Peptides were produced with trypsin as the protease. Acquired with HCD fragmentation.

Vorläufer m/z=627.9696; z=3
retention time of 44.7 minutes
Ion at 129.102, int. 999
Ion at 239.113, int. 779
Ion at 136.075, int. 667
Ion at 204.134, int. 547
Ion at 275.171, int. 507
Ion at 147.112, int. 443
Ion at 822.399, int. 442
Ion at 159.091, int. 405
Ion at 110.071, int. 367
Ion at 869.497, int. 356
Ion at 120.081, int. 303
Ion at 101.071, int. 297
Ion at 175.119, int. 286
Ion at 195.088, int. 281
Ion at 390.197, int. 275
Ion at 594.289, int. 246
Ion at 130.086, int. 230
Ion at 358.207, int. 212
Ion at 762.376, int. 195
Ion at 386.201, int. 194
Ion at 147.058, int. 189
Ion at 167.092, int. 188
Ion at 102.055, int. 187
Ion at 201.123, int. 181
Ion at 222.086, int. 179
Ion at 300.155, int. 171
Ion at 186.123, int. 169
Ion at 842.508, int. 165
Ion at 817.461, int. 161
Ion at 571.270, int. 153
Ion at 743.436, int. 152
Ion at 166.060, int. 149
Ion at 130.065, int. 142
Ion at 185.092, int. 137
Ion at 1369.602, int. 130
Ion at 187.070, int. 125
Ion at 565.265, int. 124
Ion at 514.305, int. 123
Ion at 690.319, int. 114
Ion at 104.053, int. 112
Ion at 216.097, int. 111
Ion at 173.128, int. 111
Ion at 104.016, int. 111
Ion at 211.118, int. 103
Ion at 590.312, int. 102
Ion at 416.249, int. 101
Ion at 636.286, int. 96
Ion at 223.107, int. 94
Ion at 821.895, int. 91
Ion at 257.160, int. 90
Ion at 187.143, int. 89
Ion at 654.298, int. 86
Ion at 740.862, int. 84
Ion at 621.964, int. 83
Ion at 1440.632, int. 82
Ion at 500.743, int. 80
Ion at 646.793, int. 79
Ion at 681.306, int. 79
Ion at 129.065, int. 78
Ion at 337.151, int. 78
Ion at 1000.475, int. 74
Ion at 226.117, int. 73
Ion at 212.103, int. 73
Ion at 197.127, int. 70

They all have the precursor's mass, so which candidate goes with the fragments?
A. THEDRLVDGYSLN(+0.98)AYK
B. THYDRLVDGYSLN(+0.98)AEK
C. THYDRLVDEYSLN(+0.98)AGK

Option C: THYDRLVDEYSLN(+0.98)AGK. The matched b and y ions number 3 for A, 8 for B and 14 for C.

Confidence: secure, 99%
Peaks accounted for: imm. E at 102.06 | imm. H at 110.07 | y1-H2O at 129.10 | y1-NH3 at 130.09 | imm. Y at 136.08 | y1 at 147.11 | y2-H2O at 186.12 | y2 at 204.13 | a2 at 211.12 | b2 at 239.11 | y3-H2O at 257.16 | y3 at 275.17 | internal LN(+0.98)A at 300.16 | b5++ at 337.15 | y4 at 390.20 | b8++ at 500.74 | b9++ at 565.27 | y6 at 590.31 | y15+++ at 594.29 | prec-H2O+++ at 621.96 | b10++ at 646.79 | b11-H2O++ at 681.31 | b11++ at 690.32 | y13++ at 740.86 | y14++ at 822.40 | b8 at 1000.48